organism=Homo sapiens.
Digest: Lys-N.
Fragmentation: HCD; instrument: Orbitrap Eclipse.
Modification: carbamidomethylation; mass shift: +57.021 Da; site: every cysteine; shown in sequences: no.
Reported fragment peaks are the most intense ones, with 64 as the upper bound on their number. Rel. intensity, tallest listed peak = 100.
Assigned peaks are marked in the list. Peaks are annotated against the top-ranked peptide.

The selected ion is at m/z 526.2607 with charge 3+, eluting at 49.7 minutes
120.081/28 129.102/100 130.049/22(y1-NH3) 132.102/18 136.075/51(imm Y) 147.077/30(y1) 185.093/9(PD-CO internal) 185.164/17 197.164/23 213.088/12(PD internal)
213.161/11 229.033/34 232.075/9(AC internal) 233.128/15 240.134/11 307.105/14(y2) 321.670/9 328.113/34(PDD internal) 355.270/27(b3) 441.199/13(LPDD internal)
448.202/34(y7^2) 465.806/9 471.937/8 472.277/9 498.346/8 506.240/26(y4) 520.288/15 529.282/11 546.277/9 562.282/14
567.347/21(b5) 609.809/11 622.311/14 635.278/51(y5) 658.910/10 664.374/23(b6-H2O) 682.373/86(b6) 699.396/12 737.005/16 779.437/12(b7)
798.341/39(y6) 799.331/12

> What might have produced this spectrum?
KLLPDDPYEKACQ [almost certain, 99%]

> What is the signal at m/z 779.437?
The signal at m/z 779.437 is annotated b7: the first 7 residues (KLLPDDP), charge 1+.